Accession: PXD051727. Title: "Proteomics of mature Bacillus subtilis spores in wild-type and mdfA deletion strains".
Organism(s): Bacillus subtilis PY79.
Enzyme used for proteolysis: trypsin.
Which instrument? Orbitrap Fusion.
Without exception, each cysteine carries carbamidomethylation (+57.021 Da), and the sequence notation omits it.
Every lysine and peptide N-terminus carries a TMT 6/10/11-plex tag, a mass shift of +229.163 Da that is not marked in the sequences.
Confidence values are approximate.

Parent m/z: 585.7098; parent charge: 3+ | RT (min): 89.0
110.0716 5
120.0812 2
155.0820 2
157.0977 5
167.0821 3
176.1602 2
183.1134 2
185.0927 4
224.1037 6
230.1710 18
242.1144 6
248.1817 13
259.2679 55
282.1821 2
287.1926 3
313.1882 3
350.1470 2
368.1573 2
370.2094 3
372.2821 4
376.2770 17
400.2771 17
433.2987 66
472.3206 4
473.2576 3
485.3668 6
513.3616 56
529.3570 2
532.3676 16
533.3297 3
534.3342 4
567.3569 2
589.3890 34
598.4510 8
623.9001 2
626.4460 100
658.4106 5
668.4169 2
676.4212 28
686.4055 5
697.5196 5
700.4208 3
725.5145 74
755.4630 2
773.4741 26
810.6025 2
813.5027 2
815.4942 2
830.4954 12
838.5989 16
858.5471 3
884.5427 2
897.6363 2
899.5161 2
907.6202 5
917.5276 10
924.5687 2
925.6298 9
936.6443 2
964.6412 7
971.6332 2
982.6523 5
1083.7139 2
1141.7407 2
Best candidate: GLLIVLSGPSGVGK
Reliability: high
Explained intensity: 81%
Protein match: Guanylate kinase (gmk, O34328)
Precursor neutral mass: 1754.108 Da
Order taken from the database: none
Explained peaks:
110.0716 5 n/a
120.0812 2 n/a
155.0820 2 internal-GP
157.0977 5 internal-GV
167.0821 3 internal-PS-H2O
176.1602 2 n/a
183.1134 2 n/a
185.0927 4 internal-PS
224.1037 6 internal-SGP-H2O
230.1710 18 tag ion
242.1144 6 internal-SGP
248.1817 13 n/a
259.2679 55 n/a
282.1821 2 n/a
287.1926 3 b1+
313.1882 3 n/a
350.1470 2 n/a
368.1573 2 n/a
370.2094 3 n/a
372.2821 4 a2+
376.2770 17 y1+
400.2771 17 b2+
433.2987 66 y2+
472.3206 4 n/a
473.2576 3 n/a
485.3668 6 a3+
513.3616 56 b3+
529.3570 2 n/a
532.3676 16 y3+
533.3297 3 n/a
534.3342 4 n/a
567.3569 2 n/a
589.3890 34 y4+
598.4510 8 a4+
623.9001 2 n/a
626.4460 100 b4+
658.4106 5 y5-H2O+
668.4169 2 n/a
676.4212 28 y5+
686.4055 5 n/a
697.5196 5 a5+
700.4208 3 n/a
725.5145 74 b5+
755.4630 2 y6-H2O+
773.4741 26 y6+
810.6025 2 a6+
813.5027 2 n/a
815.4942 2 n/a
830.4954 12 y7+
838.5989 16 b6+
858.5471 3 n/a
884.5427 2 n/a
897.6363 2 a7+
899.5161 2 y8-H2O+
907.6202 5 b7-H2O+
917.5276 10 y8+
924.5687 2 n/a
925.6298 9 b7+
936.6443 2 n/a
964.6412 7 b8-H2O+
971.6332 2 n/a
982.6523 5 b8+
1083.7139 2 n/a
1141.7407 2 n/a